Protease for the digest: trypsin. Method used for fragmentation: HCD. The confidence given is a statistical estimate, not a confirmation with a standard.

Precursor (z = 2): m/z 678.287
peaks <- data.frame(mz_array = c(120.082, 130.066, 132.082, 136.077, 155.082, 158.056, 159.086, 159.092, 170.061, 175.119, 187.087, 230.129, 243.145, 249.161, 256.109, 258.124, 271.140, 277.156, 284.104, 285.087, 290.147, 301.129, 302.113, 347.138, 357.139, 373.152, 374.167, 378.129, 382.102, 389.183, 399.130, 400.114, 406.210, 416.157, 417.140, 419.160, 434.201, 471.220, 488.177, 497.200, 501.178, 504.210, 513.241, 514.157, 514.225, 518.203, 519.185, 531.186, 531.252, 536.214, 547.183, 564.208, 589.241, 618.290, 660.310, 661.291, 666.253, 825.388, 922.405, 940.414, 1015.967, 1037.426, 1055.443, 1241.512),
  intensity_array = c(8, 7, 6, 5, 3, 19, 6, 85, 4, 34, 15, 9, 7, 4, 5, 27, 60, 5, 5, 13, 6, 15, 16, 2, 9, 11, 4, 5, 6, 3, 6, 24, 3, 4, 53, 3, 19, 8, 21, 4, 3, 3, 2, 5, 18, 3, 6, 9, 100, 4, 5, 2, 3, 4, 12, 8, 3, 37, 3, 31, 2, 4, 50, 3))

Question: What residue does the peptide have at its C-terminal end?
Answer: Arginine [R].

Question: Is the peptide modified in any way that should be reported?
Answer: Yes. Present: carbamylation on the N-terminus.

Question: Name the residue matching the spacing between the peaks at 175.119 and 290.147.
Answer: The spacing of 115.028 matches aspartate (D), whose residue mass is 115.027.

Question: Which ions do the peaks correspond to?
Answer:
120.082: imm F
155.082: int(PG)
159.092: imm W
175.119: y1
290.147: y2
301.129: b2
302.113: int(WD)
357.139: int(PGSD)
378.129: int(DDF)
389.183: int(FPGS)
416.157: b3
417.140: int(WDD)
434.201: y4
513.241: y5-H2O
514.225: y5-NH3
531.186: b4
531.252: y5
564.208: int(WDDF)
660.310: y6-H2O
661.291: y6-NH3
825.388: y7
922.405: y8-H2O
940.414: y8
1037.426: y9-H2O
1055.443: y9
1241.512: y10

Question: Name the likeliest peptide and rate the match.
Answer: [Carbamyl]-AWDDFFPGSDR, probability 0.99

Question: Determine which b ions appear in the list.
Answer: b2, b3 and b4.

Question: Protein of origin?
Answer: PRA1 family protein 3 (ARL6IP5, O75915), residues 10 to 20.